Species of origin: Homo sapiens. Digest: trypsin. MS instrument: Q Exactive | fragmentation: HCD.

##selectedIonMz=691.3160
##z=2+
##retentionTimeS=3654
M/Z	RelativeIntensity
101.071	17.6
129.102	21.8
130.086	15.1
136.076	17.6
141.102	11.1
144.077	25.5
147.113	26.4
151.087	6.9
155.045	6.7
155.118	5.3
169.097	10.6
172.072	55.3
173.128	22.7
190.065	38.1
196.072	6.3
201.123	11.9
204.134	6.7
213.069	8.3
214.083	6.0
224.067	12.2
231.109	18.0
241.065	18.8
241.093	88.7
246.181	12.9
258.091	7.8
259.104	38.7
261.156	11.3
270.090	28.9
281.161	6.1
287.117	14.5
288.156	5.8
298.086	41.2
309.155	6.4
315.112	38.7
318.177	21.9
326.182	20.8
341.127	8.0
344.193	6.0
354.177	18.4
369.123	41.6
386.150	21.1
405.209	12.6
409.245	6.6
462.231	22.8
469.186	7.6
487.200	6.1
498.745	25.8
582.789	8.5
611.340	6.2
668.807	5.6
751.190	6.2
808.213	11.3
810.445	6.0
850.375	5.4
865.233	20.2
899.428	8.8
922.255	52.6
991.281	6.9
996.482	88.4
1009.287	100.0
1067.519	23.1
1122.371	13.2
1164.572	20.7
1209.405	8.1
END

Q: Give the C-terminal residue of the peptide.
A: K = lysine.

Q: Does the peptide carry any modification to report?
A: Yes, this peptide has carbamidomethylation on the N-terminus, carbamidomethylation on C1 and carbamidomethylation on C5.

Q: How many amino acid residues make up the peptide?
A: 11 amino acid residues.

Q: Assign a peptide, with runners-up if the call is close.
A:
* [+57.0215]-C[+57.0215]PAPC[+57.0215]QTTYVK (prob. 90%)

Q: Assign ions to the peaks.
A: 996.482 y8 | 315.112 b2 | 190.065 a1 | 147.113 y1 | 498.745 y8 2+ | 1067.519 y9 | 129.102 y1-H2O | 386.150 b3 | 1164.572 y10 | 136.076 imm Y | 101.071 imm Q | 130.086 y1-NH3 | 287.117 a2 | 246.181 y2 | 899.428 y7 | 582.789 y10 2+ | 409.245 y3 | 611.340 y5 | 487.200 int. PC[+57.0215]QT

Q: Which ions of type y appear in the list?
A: y1, y2, y3, y5, y7, y8, y9 and y10.

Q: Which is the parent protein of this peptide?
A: Protein KPLCE (KPLCE, Q5T750), residues 91 to 101.

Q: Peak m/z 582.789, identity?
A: Identity of m/z 582.789: y10 2+ - the last 10 residues (PAPCQTTYVK), charge 2+.